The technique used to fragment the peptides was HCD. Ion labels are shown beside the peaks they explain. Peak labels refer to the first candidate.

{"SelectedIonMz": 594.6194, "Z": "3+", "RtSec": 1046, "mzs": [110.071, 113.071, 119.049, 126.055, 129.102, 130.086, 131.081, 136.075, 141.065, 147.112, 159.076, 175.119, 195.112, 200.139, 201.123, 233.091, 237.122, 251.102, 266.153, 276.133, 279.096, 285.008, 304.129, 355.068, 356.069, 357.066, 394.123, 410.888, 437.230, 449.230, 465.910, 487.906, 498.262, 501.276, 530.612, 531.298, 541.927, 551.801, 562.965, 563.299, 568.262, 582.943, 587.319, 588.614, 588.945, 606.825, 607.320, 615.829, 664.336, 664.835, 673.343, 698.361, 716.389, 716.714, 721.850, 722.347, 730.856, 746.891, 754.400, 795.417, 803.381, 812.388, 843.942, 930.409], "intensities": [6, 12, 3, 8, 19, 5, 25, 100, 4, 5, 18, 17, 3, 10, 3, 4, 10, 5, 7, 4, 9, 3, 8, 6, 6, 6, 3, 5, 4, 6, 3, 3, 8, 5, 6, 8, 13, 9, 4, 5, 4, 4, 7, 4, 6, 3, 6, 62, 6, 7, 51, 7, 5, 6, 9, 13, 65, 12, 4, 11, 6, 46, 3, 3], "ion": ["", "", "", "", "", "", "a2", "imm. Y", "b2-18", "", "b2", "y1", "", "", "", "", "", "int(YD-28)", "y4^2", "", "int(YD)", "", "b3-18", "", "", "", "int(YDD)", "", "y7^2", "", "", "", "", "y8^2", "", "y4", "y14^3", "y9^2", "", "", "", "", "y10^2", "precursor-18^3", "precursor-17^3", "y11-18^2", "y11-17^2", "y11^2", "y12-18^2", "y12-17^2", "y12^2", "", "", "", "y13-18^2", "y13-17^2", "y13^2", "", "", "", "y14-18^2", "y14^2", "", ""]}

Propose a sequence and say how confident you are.
GTYDDGATKLNDEARR 0.99